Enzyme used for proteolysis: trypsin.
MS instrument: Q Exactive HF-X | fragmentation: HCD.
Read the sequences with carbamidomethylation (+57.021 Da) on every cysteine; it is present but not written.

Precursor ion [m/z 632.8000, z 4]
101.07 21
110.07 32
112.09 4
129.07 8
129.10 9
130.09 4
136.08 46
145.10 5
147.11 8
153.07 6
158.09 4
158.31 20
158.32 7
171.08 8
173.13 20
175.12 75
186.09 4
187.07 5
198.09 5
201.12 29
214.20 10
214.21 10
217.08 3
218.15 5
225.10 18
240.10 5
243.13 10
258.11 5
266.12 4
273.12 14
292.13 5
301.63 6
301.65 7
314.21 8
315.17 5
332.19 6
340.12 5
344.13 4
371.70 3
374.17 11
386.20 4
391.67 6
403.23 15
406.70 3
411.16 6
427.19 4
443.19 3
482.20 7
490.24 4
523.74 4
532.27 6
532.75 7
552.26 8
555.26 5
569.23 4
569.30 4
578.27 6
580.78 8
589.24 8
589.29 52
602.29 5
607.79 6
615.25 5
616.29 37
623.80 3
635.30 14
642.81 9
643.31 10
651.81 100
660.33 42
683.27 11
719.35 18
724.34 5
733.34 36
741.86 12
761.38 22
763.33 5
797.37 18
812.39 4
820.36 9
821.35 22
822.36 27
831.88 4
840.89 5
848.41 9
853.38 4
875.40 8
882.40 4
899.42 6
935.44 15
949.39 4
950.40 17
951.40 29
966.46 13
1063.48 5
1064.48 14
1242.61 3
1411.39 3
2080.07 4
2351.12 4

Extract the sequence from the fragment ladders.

The precursor at m/z 632.8000 with charge 4+ has a neutral mass of 2527.171 Da.

With water plus a proton (19.018) as the starting point, the y ladder from the C-terminus reads:
y1 147.11: +128.09 = K
y2 218.15: +71.04 = A
y3 332.19: +114.04 = N
y4 403.23: +71.04 = A
y5 532.27: +129.04 = E
y6 589.29: +57.02 = G
y7 660.33: +71.04 = A
y8 761.38: +101.05 = T
y9 848.41: +87.03 = S
y10 935.44: +87.03 = S
From the last y ion up to MH+: 1592.74 = an unassigned stretch

b ions read from the N-terminal end; the starting point is a proton (1.007):
b2 225.10: +224.09 = a mass that would fit H + S
b3 340.12: +115.02 = D
b4 411.16: +71.04 = A
b5 482.20: +71.04 = A
b6 569.23: +87.03 = S
b7 683.27: +114.04 = N
b9 853.38: +170.11 = a mass that would fit A + V, or G + L/I
b10 966.46: +113.08 = L/I

b 966.46 plus y 935.44 differs from the neutral mass plus two protons by 627.29 = an unassigned stretch

Together the steps give {224.09}DAASN{170.11}L{627.29}SSTAGEANAK, with each open stretch written as its mass. Read L as L or I.

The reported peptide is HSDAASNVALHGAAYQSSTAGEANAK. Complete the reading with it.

Gap 224.09 -> HS (224.091)
Gap 170.11 -> VA (170.106)
Gap 627.29 -> HGAAYQ (627.277)
The whole peptide comes to 2527.169 Da, against 2527.171 measured.

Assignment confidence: 0.99
Ion assignments:
651.81  b14++
589.29  y6
136.08  immonium Y
660.33  y7
616.29  b13++
733.34  b15++
110.07  immonium H
201.12  y2-NH3
761.38  y8
101.07  immonium Q
225.10  b2
797.37  b16++
935.44  y10
403.23  y4
273.12  internal ASN
966.46  b10
683.27  b7
643.31  y7-NH3
642.81  b14-H2O++
848.41  y9
129.10  y1-H2O
875.40  b18-H2O++
552.26  b11++
580.78  b12++
129.07  internal GA
147.11  y1
482.20  b5
391.67  b8++
607.79  b13-NH3++
332.19  y3
411.16  b4
532.27  y5
187.07  internal DA
292.13  internal YQ
724.34  b15-H2O++
258.11  internal DAA
840.89  b17++
315.17  y3-NH3
340.12  b3
218.15  y2
831.88  b17-H2O++
853.38  b9
427.19  b9++
523.74  y11-NH3++
158.09  internal AN-CO
266.12  internal HGA
130.09  y1-NH3
569.23  b6
386.20  y4-NH3
186.09  internal AN
Probable co-eluting peptide: SLLEGEGSSGGGGR/2 at m/z 631.80, with y1 175.12, b3 314.21, y6 490.24, y9 763.33, y10 820.36, y11 949.39